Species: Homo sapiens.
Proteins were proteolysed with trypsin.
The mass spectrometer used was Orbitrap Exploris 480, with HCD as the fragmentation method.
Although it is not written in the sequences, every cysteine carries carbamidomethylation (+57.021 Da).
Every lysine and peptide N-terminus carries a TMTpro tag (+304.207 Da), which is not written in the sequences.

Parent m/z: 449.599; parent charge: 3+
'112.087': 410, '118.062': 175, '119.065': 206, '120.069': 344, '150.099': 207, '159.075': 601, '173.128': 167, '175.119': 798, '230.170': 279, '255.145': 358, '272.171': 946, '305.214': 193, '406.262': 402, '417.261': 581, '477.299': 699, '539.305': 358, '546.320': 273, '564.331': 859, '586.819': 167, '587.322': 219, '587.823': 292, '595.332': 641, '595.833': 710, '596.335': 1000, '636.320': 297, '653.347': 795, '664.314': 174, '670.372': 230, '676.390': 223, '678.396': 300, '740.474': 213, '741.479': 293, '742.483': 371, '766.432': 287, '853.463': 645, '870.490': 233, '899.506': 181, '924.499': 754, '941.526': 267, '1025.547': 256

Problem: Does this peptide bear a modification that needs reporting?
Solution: No modification to report.

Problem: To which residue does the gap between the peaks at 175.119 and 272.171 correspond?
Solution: With a residue mass of 97.053, proline (P) matches the gap of 97.052.

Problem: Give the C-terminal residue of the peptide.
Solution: R = arginine.

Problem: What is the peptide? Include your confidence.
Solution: TASLNQRPR
Match confidence: almost certain

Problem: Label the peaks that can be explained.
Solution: 175.12 y1, 272.17 y2, 670.37 y5, 870.49 y7, 941.53 y8, 406.26 b1, 477.30 b2, 564.33 b3, 255.15 y2-NH3, 539.31 y4-NH3, 653.35 y5-NH3, 766.43 y6-NH3, 853.46 y7-NH3, 924.50 y8-NH3, 546.32 b3-H2O, 159.08 internal AS, 112.09 Imm-R-NH3, 305.21 tag ion

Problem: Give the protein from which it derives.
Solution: Abl interactor 1 (ABI1, Q8IZP0), residues 229 to 237.